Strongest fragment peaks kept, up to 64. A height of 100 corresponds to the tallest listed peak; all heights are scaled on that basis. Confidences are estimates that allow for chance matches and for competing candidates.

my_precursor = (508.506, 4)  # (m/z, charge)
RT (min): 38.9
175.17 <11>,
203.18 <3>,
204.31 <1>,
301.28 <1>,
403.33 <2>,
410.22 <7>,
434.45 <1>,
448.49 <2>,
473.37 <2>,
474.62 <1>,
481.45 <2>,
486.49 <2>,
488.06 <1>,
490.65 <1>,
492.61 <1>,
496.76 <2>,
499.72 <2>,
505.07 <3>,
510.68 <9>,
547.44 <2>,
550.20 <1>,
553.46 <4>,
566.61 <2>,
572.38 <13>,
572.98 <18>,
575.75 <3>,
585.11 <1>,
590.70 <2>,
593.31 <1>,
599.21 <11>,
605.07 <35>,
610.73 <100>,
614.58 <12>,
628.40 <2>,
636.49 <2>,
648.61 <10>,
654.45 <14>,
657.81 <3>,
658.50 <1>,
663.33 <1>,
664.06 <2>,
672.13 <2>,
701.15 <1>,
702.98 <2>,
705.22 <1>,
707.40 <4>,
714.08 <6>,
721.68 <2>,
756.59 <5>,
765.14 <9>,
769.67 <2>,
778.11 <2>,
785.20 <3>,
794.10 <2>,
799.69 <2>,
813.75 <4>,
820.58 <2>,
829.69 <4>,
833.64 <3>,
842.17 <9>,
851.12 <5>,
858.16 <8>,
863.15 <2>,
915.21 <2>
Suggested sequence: AMNGESVDGRQIRVDQAGK, 99%
Chemical formula: C81H139N29O30S; Backbone bonds with an ion: 7 of 18; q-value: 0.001; From protein: Cold-inducible RNA-binding protein-like (LOC110081132, A0A6J0U042); Precursor neutral mass: 2029.995 Da; Order not shown by the fragments: V7-D8, G9-K19
Fragment annotation: y11^2+ at 614.58, y13^2+ at 721.68, y14^2+ at 765.14, y14^3+ at 510.68, y15^2+ at 829.69, y15^3+ at 553.46, y16^2+ at 858.16, y17^2+ at 915.21, y17^3+ at 610.73, y18^3+ at 654.45, b2 at 203.18, y6-H2O at 599.21, a2 at 175.17, y16^3+ or b6-H2O at 572.38

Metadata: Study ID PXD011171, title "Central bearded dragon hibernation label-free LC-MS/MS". Species of origin: Pogona vitticeps. Digestion protease: trypsin. The measurements were made on Orbitrap Fusion Lumos. Fragment tolerance: 0.5 m/z.